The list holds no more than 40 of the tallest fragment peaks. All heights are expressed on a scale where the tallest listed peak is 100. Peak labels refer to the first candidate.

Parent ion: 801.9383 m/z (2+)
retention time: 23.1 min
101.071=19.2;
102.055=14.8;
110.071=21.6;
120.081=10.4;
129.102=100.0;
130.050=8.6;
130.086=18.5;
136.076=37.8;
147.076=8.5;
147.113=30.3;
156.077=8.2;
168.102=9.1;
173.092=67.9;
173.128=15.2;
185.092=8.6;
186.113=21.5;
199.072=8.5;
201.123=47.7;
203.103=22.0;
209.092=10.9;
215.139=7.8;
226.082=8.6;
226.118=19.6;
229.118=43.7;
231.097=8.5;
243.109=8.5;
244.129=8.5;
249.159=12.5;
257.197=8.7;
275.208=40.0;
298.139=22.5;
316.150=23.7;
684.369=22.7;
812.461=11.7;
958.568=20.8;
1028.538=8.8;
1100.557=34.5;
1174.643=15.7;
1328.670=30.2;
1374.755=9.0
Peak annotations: 147.11 -> y1+ +K | 275.21 -> y2+ +K | 958.57 -> y8+ | 1174.64 -> y10+ +TD | 1374.76 -> y12+ +SI | 229.12 -> b2+ +VE | 316.15 -> b3+ +S | 1100.56 -> b10+ | 1328.67 -> b12+ +ID | 129.10 -> y1-H2O+ | 130.09 -> y1-NH3+ | 257.20 -> y2-H2O+ | 298.14 -> b3-H2O+ | 201.12 -> a2+ | 102.06 -> imm. E
Best candidate: VESITDIRADIDKK, probability 0.99
Modified residues: none
Formula: C68H119N19O25
Calculated monoisotopic mass: 1601.8625 Da
Precursor error: -0.3 ppm
Explained intensity: 54%
Backbone bonds with an ion: 7 of 13
Source protein: Lysosome-associated membrane glycoprotein 1 (LAMP1, P11279)
Protein positions: 139-152
Organism: Homo sapiens
Residues whose order the peaks leave open: V1-E2, T5-D6, I7-D10, I11-D12

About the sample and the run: The specimen is from Homo sapiens. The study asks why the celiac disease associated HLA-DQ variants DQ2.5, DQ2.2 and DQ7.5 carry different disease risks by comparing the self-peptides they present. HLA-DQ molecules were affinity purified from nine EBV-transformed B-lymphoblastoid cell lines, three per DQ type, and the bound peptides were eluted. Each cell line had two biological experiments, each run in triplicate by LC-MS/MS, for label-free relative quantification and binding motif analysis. Recorded for this sample: strain: EBV-transformed B-lymphoblastoid cell line; material: cells; medium: RPMI with 10% fetal calf serum; extract: HLA-DQ bound peptides, anti-DQ affinity purification and acid elution; method: nano-LC C18, Q Exactive data-dependent acquisition, positive mode. Acquired with HCD fragmentation.